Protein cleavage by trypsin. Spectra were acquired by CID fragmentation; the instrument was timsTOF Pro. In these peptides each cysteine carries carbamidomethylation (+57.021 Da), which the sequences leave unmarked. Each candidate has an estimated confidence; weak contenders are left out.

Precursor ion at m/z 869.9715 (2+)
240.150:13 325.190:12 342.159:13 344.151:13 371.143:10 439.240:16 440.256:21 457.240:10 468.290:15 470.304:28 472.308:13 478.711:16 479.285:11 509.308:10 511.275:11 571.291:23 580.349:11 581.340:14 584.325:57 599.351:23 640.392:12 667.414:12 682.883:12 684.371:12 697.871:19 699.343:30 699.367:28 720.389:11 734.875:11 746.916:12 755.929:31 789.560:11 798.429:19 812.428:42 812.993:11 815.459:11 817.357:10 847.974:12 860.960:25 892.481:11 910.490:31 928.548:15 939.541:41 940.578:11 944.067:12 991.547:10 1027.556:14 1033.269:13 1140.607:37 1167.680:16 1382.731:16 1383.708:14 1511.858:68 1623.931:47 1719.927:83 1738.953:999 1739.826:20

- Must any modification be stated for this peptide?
  No, none.

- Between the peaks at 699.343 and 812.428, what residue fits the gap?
  The difference is 113.085, which corresponds to leucine or isoleucine (L/I), residue mass 113.084.

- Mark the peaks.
  440.256 [y4] | 470.304 [b4] | 581.340 [b5-18] | 584.325 [y6] | 599.351 [b5] | 699.343 [y7] | 746.916 [y14-18^2] | 755.929 [y14^2] | 812.428 [y8] | 860.960 [precursor-18^2] | 910.490 [b8-17] | 1140.607 [y11] | 1382.731 [y13] | 1623.931 [y15] | 1738.953 [precursor]

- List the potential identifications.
  - DLKLENTLLDGSPAPR: very strong

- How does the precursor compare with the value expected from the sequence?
  Taking 869.9703 as the calculated m/z, the error equals +1.3 ppm.